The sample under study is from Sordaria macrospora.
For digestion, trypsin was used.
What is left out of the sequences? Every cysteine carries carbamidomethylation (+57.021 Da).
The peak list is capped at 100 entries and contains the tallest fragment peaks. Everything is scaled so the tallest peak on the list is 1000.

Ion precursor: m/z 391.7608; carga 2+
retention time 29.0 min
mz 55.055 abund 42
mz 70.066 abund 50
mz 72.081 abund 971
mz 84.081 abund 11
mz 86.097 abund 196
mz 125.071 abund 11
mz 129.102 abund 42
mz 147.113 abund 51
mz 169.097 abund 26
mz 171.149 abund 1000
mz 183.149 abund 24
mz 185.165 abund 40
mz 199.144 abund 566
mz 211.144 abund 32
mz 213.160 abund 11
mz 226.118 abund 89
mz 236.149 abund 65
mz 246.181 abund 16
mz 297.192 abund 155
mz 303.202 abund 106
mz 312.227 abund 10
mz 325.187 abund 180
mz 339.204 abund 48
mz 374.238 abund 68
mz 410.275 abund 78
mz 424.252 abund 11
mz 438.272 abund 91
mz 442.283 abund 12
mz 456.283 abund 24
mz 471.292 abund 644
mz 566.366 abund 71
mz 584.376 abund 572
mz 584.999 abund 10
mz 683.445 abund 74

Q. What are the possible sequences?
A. VVLNLPK
ID confidence: 85%
Competing matches: anything else, 15%

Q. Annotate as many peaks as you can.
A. immonium P = 70.066, immonium V = 72.081, immonium K-NH3 = 84.081, immonium L/I = 86.097, y1-H2O = 129.102, y1 = 147.113, a2 = 171.149, int. LP-CO = 183.149, int. VL-CO = 185.165, b2 = 199.144, int. LP = 211.144, int. VL = 213.160, y4^2 = 236.149, b3 = 312.227, int. NLP = 325.187, int. LNLP = 438.272, y4 = 471.292, y5 = 584.376, y6 = 683.445